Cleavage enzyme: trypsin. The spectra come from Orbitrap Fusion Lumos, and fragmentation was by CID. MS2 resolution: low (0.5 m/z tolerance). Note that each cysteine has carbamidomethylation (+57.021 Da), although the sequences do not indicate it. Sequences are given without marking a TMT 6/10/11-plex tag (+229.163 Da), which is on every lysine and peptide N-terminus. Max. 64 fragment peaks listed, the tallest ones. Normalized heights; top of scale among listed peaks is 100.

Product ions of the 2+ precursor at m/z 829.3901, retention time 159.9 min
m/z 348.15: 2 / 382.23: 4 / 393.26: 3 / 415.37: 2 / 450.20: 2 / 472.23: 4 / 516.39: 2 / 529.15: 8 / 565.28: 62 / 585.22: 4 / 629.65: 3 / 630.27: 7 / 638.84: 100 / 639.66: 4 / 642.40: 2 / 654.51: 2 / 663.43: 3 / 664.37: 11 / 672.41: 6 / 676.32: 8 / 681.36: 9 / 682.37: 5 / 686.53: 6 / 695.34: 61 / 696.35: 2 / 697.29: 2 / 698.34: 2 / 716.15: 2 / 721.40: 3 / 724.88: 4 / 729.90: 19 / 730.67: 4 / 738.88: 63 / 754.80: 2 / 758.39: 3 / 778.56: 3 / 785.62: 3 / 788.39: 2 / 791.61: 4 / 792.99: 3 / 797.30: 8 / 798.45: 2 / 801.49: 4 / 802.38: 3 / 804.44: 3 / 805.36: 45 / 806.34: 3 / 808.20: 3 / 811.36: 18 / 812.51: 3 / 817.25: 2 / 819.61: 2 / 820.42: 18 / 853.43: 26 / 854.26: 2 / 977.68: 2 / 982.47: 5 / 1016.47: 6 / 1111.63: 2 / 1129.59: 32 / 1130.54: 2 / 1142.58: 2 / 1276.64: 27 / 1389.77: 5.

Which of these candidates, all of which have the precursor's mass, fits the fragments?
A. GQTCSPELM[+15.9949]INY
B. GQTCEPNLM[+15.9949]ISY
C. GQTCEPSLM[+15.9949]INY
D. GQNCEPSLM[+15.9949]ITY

Answer: B

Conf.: near certain, 99%
Matched peaks: y3 (382.23) | y4 (529.15) | y5 (642.40) | y7 (853.43) | y8 (982.47) | y9 (1142.58) | b2 (415.37) | b3 (516.39) | b4 (676.32) | b5 (805.36) | b7 (1016.47) | b8 (1129.59) | b9 (1276.64) | b10 (1389.77) | b5-NH3 (788.39) | b8-H2O (1111.63) | precursor-H2O^2 (820.42) | b5 M+1 (806.34) | y7 M+1 (854.26) | b8 M+1 (1130.54)